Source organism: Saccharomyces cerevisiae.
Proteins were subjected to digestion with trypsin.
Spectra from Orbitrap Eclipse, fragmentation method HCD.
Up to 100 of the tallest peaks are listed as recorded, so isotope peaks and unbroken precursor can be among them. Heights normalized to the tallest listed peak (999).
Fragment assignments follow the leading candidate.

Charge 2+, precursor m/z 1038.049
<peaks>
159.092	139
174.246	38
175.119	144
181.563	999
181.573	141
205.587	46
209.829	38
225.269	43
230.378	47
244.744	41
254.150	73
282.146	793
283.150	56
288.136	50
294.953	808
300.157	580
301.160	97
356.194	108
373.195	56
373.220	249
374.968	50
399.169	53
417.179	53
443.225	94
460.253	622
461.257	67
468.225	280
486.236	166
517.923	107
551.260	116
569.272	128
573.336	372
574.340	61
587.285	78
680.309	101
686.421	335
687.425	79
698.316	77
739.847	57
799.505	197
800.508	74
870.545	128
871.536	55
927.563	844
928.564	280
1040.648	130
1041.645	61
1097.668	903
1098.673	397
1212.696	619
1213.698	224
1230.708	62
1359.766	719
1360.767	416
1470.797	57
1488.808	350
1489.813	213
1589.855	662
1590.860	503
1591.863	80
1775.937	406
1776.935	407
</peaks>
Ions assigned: 159.092 [imm(W)], 175.119 [y1], 282.146 [b2-H2O], 283.150 [b2-H2O isotope], 288.136 [int WT], 300.157 [b2], 301.160 [b2 isotope], 356.194 [y3-NH3], 373.220 [y3], 399.169 [int WTE-H2O], 417.179 [int WTE], 443.225 [y4-NH3], 460.253 [y4], 461.257 [y4 isotope], 468.225 [b3-H2O], 486.236 [b3], 569.272 [b4-H2O], 573.336 [y5], 574.340 [y5 isotope], 587.285 [b4], 686.421 [y6], 687.425 [y6 isotope], 698.316 [b5-H2O], 799.505 [y7], 800.508 [y7 isotope], 870.545 [y8], 927.563 [y9], 928.564 [y9 isotope], 1040.648 [y10], 1041.645 [y10 isotope], 1097.668 [y11], 1098.673 [y11 isotope], 1212.696 [y12], 1213.698 [y12 isotope], 1359.766 [y13], 1360.767 [y13 isotope], 1470.797 [y14-H2O], 1488.808 [y14], 1489.813 [y14 isotope], 1589.855 [y15], 1590.860 [y15 isotope], 1591.863 [y15 2nd isotope], 1775.937 [y16], 1776.935 [y16 isotope]
Proposed peptide: EK[Acetyl]WTEFDGLGALIISPTR (prob. 95%)
Monoisotopic mass: 2074.0735 Da; Matched intensity: 81%; Cleavages seen: 15 of 17; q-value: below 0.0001; Species: Saccharomyces cerevisiae; Observed mass: 2074.083 Da